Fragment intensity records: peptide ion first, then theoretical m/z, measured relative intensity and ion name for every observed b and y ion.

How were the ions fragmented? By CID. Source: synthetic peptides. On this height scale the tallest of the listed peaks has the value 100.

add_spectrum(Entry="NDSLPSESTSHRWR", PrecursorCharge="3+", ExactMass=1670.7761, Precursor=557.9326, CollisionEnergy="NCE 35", moz=[230.0771, 317.1092, 430.1932, 465.2386, 527.2460, 529.7599, 573.2759, 621.8024, 678.3444, 721.8604, 779.3738], abundance=[9, 4, 4, 2, 1, 2, 2, 100, 27, 58, 6], label=["b2", "b3", "b4", "y7++", "b5", "y8++", "y9++", "y10++", "y11++", "y12++", "y13++"])

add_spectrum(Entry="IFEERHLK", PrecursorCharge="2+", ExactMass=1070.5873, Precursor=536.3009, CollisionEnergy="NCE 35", moz=[260.1969, 261.1598, 277.1821, 341.7034, 390.2024, 397.2558, 406.2247, 463.2481, 479.7589, 519.2449, 553.3569, 675.3461, 682.3995, 811.4421, 812.4050, 925.4890, 958.5105], abundance=[18, 34, 7, 15, 14, 26, 57, 60, 100, 26, 36, 18, 43, 76, 91, 91, 13], label=["y2", "b2", "y4++", "y5++", "b3", "y3", "y6++", "b7++", "y7++", "b4", "y4", "b5", "y5", "y6", "b6", "b7", "y7"])

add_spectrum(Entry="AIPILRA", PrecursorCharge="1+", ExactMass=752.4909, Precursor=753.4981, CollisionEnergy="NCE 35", moz=[246.1561, 282.1812, 359.2401, 395.2653, 508.3493, 569.3770, 664.4504, 682.4610], abundance=[1, 5, 2, 14, 4, 32, 39, 100], label=["y2", "b3", "y3", "b4", "b5", "y5", "b6", "y6"])

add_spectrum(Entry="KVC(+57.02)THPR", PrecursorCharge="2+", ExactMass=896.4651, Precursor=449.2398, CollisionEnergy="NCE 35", moz=[175.1190, 228.1707, 245.1281, 255.6428, 272.1717, 313.6576, 335.6581, 362.1840, 385.1923, 388.2013, 409.2306, 489.2490, 510.2783, 626.3079, 670.3090, 723.3607, 769.3774], abundance=[33, 13, 4, 71, 44, 9, 18, 13, 93, 18, 24, 2, 25, 20, 89, 9, 100], label=["y1", "b2", "b4++", "y4++", "y2", "b5++", "y5++", "b6++", "y6++", "b3", "y3", "b4", "y4", "b5", "y5", "b6", "y6"])

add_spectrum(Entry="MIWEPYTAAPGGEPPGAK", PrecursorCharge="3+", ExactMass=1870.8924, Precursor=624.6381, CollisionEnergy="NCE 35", moz=[245.1318, 405.2112, 440.7298, 469.2769, 560.2537, 598.3195, 608.3038, 655.3409, 656.8303, 712.3624, 809.4152, 814.3912, 1063.4917], abundance=[3, 100, 4, 4, 3, 3, 1, 2, 1, 5, 8, 3, 2], label=["b2", "y9++", "y10++", "y5", "b4", "y6", "y13++", "y7", "y14++", "y8", "y9", "y16++", "b9"])

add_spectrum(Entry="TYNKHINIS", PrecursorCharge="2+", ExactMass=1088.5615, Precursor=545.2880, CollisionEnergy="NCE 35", moz=[219.1339, 265.1183, 333.1768, 379.1612, 413.2325, 436.2247, 446.2609, 492.7667, 494.7642, 507.2562, 583.3198, 644.3151, 711.4148, 757.3992, 825.4577, 871.4421], abundance=[2, 6, 6, 1, 5, 30, 3, 100, 5, 3, 5, 1, 4, 20, 16, 8], label=["y2", "b2", "y3", "b3", "y7++", "b7++", "y4", "b8++", "y8++", "b4", "y5", "b5", "y6", "b6", "y7", "b7"])

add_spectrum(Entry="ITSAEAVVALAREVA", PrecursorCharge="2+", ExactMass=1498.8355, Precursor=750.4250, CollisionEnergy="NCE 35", moz=[318.1660, 474.2671, 545.3042, 573.2878, 591.8457, 599.8431, 656.3670, 658.3882, 672.3563, 693.8830, 705.9012, 729.4254, 771.4247, 828.4938, 842.4618, 927.5622, 955.5459, 998.5993, 1026.5830, 1182.6841, 1198.6790, 1285.7111, 1311.7267], abundance=[1, 8, 8, 2, 14, 3, 100, 8, 5, 4, 94, 7, 3, 5, 6, 2, 8, 1, 9, 12, 1, 2, 22], label=["y3", "y4", "y5", "b6", "b12++", "y12++", "b13++", "y6", "b7", "y14++", "b14++", "y7", "b8", "y8", "b9", "y9", "b10", "y10", "b11", "b12", "y12", "y13", "b13"])

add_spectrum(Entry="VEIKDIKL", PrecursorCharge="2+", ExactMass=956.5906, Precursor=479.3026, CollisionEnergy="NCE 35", moz=[229.1183, 260.1969, 342.2024, 365.2471, 373.2809, 413.7553, 429.7684, 470.2973, 488.3079, 585.3243, 616.4028, 698.4083, 729.4869, 826.5033, 858.5295], abundance=[34, 13, 5, 18, 75, 28, 7, 24, 5, 100, 15, 18, 39, 5, 3], label=["b2", "y2", "b3", "y6++", "y3", "b7++", "y7++", "b4", "y4", "b5", "y5", "b6", "y6", "b7", "y7"])